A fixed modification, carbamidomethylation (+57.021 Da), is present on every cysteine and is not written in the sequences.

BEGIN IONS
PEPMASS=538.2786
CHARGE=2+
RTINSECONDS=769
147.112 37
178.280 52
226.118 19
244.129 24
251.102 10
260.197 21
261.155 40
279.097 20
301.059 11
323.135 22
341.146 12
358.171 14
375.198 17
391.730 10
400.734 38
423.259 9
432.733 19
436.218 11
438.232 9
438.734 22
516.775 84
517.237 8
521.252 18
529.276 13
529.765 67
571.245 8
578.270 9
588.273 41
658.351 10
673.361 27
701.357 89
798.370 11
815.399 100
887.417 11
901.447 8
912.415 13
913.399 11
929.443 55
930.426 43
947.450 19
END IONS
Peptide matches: {"(+43.01)-STREALNNK": "more likely than not"}
Precursor neutral mass: 1074.543 Da
Matched peaks: {"b7": 815.399, "b6": 701.357, "precursor-NH3^2": 529.765, "b8": 929.443, "b5": 588.273, "y2": 261.155, "y1": 147.112, "a6": 673.361, "y2-NH3": 244.129, "y3": 375.198, "y3-NH3": 358.171, "b8-NH3": 912.415, "precursor-H2O^2": 529.276, "b7-NH3": 798.370, "b4": 517.237, "a8": 901.447, "b5-NH3": 571.245}

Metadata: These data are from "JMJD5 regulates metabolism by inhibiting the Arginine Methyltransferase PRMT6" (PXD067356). Species in the dataset: Homo sapiens and Mus musculus. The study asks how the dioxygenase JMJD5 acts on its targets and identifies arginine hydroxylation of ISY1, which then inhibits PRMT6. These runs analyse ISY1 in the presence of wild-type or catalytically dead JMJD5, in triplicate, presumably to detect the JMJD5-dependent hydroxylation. PAC digest on HILIC beads (KingFisher) with trypsin; nanoLC on 25 cm Aurora C18 column, 70 min gradient; Orbitrap Fusion Lumos, DIA mode (45 windows). Sample details: genotype: JMJD5 catalytically dead mutant. Digested with trypsin. How were the spectra acquired? On Orbitrap Fusion Lumos, using HCD.